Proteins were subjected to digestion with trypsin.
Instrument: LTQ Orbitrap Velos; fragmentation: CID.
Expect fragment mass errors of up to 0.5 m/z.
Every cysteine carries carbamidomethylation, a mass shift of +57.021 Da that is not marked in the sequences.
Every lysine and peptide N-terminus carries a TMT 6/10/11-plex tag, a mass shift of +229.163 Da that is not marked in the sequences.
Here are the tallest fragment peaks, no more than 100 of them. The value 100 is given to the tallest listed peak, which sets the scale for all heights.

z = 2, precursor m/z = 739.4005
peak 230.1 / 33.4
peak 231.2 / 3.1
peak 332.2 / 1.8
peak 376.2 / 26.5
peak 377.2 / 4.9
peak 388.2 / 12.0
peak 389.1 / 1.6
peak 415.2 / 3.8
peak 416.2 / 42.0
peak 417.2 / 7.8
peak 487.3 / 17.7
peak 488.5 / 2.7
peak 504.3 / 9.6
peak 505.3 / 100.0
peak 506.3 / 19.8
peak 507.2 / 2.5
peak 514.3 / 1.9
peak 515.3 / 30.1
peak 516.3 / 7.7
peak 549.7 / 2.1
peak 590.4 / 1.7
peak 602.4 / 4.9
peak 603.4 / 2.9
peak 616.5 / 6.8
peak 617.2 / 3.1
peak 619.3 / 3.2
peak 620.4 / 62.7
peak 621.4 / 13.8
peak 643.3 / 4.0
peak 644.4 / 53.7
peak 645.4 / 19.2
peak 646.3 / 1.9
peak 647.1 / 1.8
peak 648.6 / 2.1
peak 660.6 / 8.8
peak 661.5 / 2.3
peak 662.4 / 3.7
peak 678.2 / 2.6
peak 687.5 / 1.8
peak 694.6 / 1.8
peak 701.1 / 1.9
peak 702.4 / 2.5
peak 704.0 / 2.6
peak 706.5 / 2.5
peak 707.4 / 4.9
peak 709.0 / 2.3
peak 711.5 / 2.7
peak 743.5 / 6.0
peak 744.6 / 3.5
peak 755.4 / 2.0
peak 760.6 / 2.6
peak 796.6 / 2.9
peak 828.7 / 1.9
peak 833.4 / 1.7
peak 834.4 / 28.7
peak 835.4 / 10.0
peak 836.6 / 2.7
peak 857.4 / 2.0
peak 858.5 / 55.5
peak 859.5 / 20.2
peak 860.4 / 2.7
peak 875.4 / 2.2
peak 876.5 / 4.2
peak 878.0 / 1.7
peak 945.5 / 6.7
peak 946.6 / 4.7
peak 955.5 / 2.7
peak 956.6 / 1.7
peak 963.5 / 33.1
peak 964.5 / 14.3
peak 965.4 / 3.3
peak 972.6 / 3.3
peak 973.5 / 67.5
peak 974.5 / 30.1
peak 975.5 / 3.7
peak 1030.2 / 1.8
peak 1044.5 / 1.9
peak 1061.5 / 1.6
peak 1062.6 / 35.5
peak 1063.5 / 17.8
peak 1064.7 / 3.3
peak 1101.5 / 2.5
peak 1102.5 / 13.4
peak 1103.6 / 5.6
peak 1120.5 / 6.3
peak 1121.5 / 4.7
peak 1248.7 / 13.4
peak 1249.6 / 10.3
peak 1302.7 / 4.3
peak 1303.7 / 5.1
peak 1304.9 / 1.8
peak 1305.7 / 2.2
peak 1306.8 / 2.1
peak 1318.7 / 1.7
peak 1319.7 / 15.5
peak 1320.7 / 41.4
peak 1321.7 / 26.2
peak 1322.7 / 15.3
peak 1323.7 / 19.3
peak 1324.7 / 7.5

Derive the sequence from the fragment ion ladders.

The neutral mass is 1476.786 Da for the 2+ precursor at m/z 739.4005.

y series, read from the C-terminus, beginning at water plus a proton (19.018):
y1 376.2: +357.2 = K(+229.16)
y2 505.3: +129.1 = E
y3 620.4: +115.1 = D
y5 834.4: +214.0 = a gap that fits D + V, or L/I + T (order open)
y6 963.5: +129.1 = E
y7 1062.6: +99.1 = V
Subtracting the last y ion from MH+: 415.2 = W with the terminal +229.16

Starting from a proton (1.007), the b series reads from the N-terminus:
b1 416.2: +415.2 = W with the terminal +229.16
b2 515.3: +99.1 = V
b3 644.4: +129.1 = E
b4 743.5: +99.1 = V
b5 858.5: +115.0 = D
b6 973.5: +115.0 = D
b7 1102.5: +129.0 = E
The last b ion falls 357.3 short of MH+ minus water, which corresponds to K(+229.16)

Matched peptide: WVEVDDEK. Calculated mass: 1476.787 Da.

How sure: 99%
Explained peaks: [(505.3, "y2"), (973.5, "b6"), (620.4, "y3"), (858.5, "b5"), (644.4, "b3"), (416.2, "b1"), (1062.6, "y7"), (963.5, "y6"), (515.3, "b2"), (974.5, "b6 isotope"), (834.4, "y5"), (376.2, "y1"), (859.5, "b5 isotope"), (506.3, "y2 isotope"), (645.4, "b3 isotope"), (1063.5, "y7 isotope"), (487.3, "a2 or y2-H2O"), (964.5, "y6 isotope"), (621.4, "y3 isotope"), (1102.5, "b7"), (388.2, "a1"), (835.4, "y5 isotope"), (417.2, "b1 isotope"), (516.3, "b2 isotope"), (616.5, "a3"), (743.5, "b4"), (1103.6, "b7 isotope"), (377.2, "y1 isotope"), (602.4, "y3-H2O"), (744.6, "b4 isotope"), (955.5, "b6-H2O"), (956.6, "b6-H2O isotope")]